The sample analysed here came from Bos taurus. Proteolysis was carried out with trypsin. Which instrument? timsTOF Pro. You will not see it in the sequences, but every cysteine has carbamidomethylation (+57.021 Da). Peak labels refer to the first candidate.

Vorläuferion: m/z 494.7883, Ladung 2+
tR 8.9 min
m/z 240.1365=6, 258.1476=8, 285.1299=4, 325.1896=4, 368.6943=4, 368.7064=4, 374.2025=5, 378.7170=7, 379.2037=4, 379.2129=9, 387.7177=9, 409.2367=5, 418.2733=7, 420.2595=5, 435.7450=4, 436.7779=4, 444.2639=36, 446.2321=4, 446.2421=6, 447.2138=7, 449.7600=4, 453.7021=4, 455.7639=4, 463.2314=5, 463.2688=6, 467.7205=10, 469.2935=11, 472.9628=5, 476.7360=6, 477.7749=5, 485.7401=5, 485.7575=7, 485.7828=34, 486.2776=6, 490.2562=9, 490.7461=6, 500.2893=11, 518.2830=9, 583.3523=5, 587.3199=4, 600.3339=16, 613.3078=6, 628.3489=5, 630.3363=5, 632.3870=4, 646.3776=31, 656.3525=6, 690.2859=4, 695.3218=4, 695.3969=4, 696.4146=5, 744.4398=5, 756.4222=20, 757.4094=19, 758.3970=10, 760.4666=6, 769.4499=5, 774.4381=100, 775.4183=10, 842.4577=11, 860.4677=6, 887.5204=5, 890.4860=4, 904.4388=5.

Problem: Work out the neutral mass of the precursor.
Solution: That works out to 987.562 Da: (m/z − 1.00728) × 2.

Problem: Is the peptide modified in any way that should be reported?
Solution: No, there is none to report.

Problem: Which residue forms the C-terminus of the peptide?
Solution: Lysine (K)

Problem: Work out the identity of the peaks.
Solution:
518.2830  y4
646.3776  y5
774.4381  y6
387.7177  y6^2
887.5204  y7
444.2639  y7^2
600.3339  b5
842.4577  b7
258.1476  y2-H2O
756.4222  y6-H2O
757.4094  y6-NH3
378.7170  y6-H2O^2
379.2037  y6-NH3^2
435.7450  y7-NH3^2
325.1896  b3-H2O
485.7828  precursor-H2O^2
486.2776  precursor-NH3^2

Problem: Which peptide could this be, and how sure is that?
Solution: TLQKELEK
Reliability: very strong, 99%

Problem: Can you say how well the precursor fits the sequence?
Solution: The theoretical value, m/z 494.7873, yields a relative error of +2.0 ppm.

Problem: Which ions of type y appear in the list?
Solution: y4, y5, y6 and y7.

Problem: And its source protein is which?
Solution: Bactericidal permeability-increasing protein (BPI, P17453), residues 50 to 57 (not unique: other genes encoding it, 2).

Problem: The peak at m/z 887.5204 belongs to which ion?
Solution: That's y7 at m/z 887.5204, in other words the last 7 residues (LQKELEK), charge 1+.